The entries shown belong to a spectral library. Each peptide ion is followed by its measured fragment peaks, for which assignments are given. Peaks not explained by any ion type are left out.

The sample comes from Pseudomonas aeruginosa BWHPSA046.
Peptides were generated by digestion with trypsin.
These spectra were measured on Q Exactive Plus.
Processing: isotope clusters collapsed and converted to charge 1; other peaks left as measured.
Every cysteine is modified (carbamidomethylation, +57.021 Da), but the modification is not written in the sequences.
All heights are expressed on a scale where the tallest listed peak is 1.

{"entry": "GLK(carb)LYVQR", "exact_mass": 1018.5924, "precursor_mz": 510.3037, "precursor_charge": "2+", "ms2": [[72.081,0.115,"imm. V"],[84.045,0.015,"imm. Q-NH3"],[86.097,0.286,"imm. L/I"],[101.072,0.018,"imm. Q"],[112.088,0.012,"imm. R-NH3"],[136.076,0.076,"imm. Y"],[143.118,0.439,"a2"],[158.093,0.017,"y1-NH3"],[171.113,0.158,"b2"],[175.119,0.161,"y1"],[228.135,0.017,"internal VQ"],[257.197,0.016,"internal LK(carb)-CO"],[285.193,0.013,"internal LK(carb)"],[286.151,0.051,"y2-NH3"],[303.177,0.097,"y2"],[325.186,0.119,"b3-NH3"],[342.213,0.197,"b3"],[385.221,0.020,"y3-NH3"],[402.245,0.221,"y3"],[416.738,0.024,"y6-NH3++"],[425.253,0.013,"y6++"],[548.285,0.024,"y4-NH3"],[565.309,0.858,"y4"],[661.366,0.021,"y5-NH3"],[678.393,1.000,"y5"],[832.466,0.279,"y6-NH3"],[849.493,0.126,"y6"]]}
Confidence: 0.90